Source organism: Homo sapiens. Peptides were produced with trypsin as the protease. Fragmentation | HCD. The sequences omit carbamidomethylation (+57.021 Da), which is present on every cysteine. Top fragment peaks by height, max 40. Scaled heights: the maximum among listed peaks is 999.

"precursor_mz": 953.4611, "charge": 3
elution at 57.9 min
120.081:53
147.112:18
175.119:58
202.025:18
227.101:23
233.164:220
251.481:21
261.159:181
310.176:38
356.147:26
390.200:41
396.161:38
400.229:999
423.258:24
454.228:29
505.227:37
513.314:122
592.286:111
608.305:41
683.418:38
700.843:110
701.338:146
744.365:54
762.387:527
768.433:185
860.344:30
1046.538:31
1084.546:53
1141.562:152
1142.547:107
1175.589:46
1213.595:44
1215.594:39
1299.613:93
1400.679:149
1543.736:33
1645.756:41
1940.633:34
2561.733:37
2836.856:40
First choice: HGSNPVGLPENLTN(deam)GASAGNGDDGLIPQR (prob. 60%); else HGSNPVGLPENLTNGASAGNGDDGLIPQR via the M+1 peak (prob. 25%)
Either deamidation, or the instrument picked a heavier isotope.
Precursor neutral mass: 2857.361 Da
Peak assignments (first sequence):
120.081:53 ?
147.112:18 ?
175.119:58 y1
202.025:18 ?
227.101:23 PE internal
233.164:220 ?
251.481:21 ?
261.159:181 ?
310.176:38 ?
356.147:26 ?
390.200:41 ?
396.161:38 b4
400.229:999 y3
423.258:24 ?
454.228:29 LPEN internal
505.227:37 ?
513.314:122 y4
592.286:111 b6
608.305:41 b12²⁺
683.418:38 y6
700.843:110 ?
701.338:146 ?
744.365:54 b8-H2O
762.387:527 b8
768.433:185 ?
860.344:30 ?
1046.538:31 ?
1084.546:53 y10
1141.562:152 y11
1142.547:107 ?
1175.589:46 ?
1213.595:44 ?
1215.594:39 b12
1299.613:93 y13
1400.679:149 ?
1543.736:33 ?
1645.756:41 ?
1940.633:34 ?
2561.733:37 ?
2836.856:40 ?